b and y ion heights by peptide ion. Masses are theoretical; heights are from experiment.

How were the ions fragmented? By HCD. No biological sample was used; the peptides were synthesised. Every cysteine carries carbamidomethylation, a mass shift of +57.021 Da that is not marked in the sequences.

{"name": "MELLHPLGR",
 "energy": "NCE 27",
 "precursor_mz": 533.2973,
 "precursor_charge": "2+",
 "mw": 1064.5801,
 "peaks": [[175.119, 2, "y_1"], [221.642, 1, "y_4(2+)"], [232.140, 4, "y_2"], [261.090, 42, "b_2"], [290.172, 21, "y_5(2+)"], [345.224, 2, "y_3"], [346.714, 9, "y_6(2+)"], [374.174, 49, "b_3"], [403.256, 35, "y_7(2+)"], [442.277, 100, "y_4"], [467.777, 14, "y_8(2+)"], [487.258, 9, "b_4"], [579.336, 74, "y_5"], [624.317, 26, "b_5"], [692.420, 25, "y_6"], [721.370, 1, "b_6"], [805.504, 20, "y_7"], [834.454, 2, "b_7"], [891.476, 1, "b_8"], [934.547, 6, "y_8"]]}

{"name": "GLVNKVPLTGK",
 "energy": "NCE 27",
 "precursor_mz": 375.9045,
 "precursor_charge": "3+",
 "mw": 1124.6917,
 "peaks": [[147.113, 12, "y_1"], [171.113, 20, "b_2"], [204.134, 14, "y_2"], [258.163, 25, "y_5(2+)"], [270.181, 4, "b_3"], [305.182, 39, "y_3"], [371.745, 5, "y_7(2+)"], [384.224, 4, "b_4"], [418.266, 15, "y_4"], [428.766, 20, "y_8(2+)"], [478.300, 28, "y_9(2+)"], [512.319, 8, "b_5"], [515.319, 100, "y_5"], [611.388, 15, "b_6"], [614.387, 26, "y_6"], [742.482, 15, "y_7"], [856.525, 5, "y_8"]]}

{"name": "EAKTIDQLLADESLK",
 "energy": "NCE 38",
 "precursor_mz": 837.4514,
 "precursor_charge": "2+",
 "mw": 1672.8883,
 "peaks": [[147.113, 86, "y_1"], [201.087, 8, "b_2"], [260.197, 51, "y_2"], [329.182, 43, "b_3"], [347.229, 78, "y_3"], [430.230, 68, "b_4"], [450.245, 4, "b_8(2+)"], [476.271, 89, "y_4"], [543.314, 21, "b_5"], [591.298, 76, "y_5"], [658.341, 12, "b_6"], [662.336, 100, "y_6"], [737.412, 9, "y_13(2+)"], [772.930, 2, "y_14(2+)"], [775.420, 75, "y_7"], [786.399, 10, "b_7"], [888.504, 38, "y_8"], [899.483, 11, "b_8"], [1012.567, 3, "b_9"], [1016.562, 26, "y_9"], [1083.604, 3, "b_10"], [1131.589, 65, "y_10"], [1198.631, 4, "b_11"], [1244.673, 33, "y_11"], [1327.674, 6, "b_12"], [1345.721, 32, "y_12"]]}